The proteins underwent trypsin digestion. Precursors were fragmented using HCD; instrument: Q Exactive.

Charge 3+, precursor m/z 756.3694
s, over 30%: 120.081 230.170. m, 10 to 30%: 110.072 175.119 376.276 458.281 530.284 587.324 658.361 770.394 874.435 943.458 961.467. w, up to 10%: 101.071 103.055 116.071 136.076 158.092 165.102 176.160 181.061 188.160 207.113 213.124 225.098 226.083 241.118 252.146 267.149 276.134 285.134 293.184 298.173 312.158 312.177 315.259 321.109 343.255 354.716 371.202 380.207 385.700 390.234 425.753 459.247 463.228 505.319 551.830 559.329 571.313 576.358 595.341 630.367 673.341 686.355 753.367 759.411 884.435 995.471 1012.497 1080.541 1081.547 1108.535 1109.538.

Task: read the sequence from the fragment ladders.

In neutral form, the 3+ precursor at m/z 756.3694 has a mass of 2266.086 Da.

y ions read from the C-terminal end; the starting point is water plus a proton (19.018):
y1 175.119: +156.101 = R
y2 312.177: +137.058 = H
y3 459.247: +147.070 = F
y4 530.284: +71.037 = A
y5 673.341: +143.057 = E(+14.02)
y6 770.394: +97.053 = P
y7 884.435: +114.041 = N
y8 1012.497: +128.062 = Q
MH+ - last y ion: 1254.60 = a gap, left open

The b ions, taken from the N-terminus, build up from a proton (1.007):
b1 343.255: +342.248 = L/I with the terminal +229.16
b2 458.281: +115.026 = D
b3 587.324: +129.043 = E
b4 658.361: +71.037 = A
b5 759.411: +101.050 = T
b6 874.435: +115.024 = D
b7 961.467: +87.032 = S
b8 1108.535: +147.068 = F

Across the two ladders, b 1108.535 to the complement of y 1012.497: 147.07 = F

The sequence assigned to this spectrum is (tmt)-LDEATDSFFQNPE(me)AFHR, and its computed mass is 2266.086 Da. The steps do not tell L from I, so the letters chosen there are not shown by the ladders.

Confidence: very likely
Fragment assignments: 120.081 Imm-F, 230.170 intact tag, 770.394 y6+, 175.119 y1+, 458.281 b2+, 874.435 b6+, 110.072 Imm-H, 658.361 b4+, 943.458 b7-H2O+, 587.324 b3+, 530.284 y4+, 961.467 b7+, 884.435 y7+, 213.124 internal PE(me)-CO, 459.247 y3+, 343.255 b1+, 276.134 internal FQ, 673.341 y5+, 101.071 Imm-Q, 241.118 internal PE(me), 759.411 b5+, 312.177 y2+, 312.158 internal PE(me)A, 315.259 a1+, 1012.497 y8+, 1081.547 a8+ 13C, 158.092 y1-NH3+, 630.367 a4+, 559.329 a3+, 285.134 internal FH, 1109.538 b8+ 13C, 385.700 y6++, 1108.535 b8+, 753.367 y6-NH3+, 1080.541 a8+, 995.471 y8-NH3+